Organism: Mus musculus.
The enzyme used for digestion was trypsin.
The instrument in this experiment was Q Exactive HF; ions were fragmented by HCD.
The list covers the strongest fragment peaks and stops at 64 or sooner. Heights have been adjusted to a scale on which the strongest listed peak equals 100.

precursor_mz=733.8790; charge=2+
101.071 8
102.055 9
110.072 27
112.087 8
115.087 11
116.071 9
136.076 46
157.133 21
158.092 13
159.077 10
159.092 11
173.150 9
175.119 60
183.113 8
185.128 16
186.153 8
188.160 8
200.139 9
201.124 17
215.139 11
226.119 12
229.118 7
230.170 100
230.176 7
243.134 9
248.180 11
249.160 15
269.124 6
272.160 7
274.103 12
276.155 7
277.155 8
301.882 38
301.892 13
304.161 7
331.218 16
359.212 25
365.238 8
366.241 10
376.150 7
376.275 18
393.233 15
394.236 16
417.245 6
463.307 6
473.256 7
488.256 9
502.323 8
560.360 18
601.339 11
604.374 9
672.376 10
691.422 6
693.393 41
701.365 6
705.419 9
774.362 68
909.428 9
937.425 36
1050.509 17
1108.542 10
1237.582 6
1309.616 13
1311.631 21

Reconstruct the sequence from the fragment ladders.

The precursor is at m/z 733.8790, its charge is 2+, and its neutral mass is 1465.743 Da.

For the y series, read from the C-terminus and start from water plus a proton (19.018):
y1 175.119: +156.101 = R
y2 304.161: +129.042 = E
y3 417.245: +113.084 = L/I
y5 693.393: +276.148 = a gap consistent with L/I + Y
y? 1108.542: +415.149 = residues not identified by this step
Delta (MH+ - last y): 358.21 = E with the terminal +229.16

b series, N-terminal residue first, counted from a proton (1.007):
b1 359.212: +358.205 = E with the terminal +229.16
b2 473.256: +114.044 = N
b4 774.362: +301.106 = a gap consistent with D + W
b5 937.425: +163.063 = Y
b6 1050.509: +113.084 = L/I
From the final b ion to the full peptide (MH+, water subtracted): 398.23 = residues not identified by this step

Together the steps give (+229.16)-EN{301.106}YLLER, with each open stretch written as its mass. Each L may be isoleucine.

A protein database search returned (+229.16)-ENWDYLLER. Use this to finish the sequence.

WD accounts for the 301.106 gap (calc. 301.106).
The peptide's calculated mass is 1465.740 Da.

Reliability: near certain, 99%
Peak identities: 230.170 tag ion; 774.362 b4; 175.119 y1; 136.076 Imm-Y; 693.393 y5; 937.425 b5; 359.212 b1; 1050.509 b6; 331.218 a1; 158.092 y1-NH3; 159.092 Imm-W; 1108.542 y8; 909.428 a5; 102.055 Imm-E; 112.087 Imm-R-NH3; 304.161 y2; 473.256 b2; 417.245 y3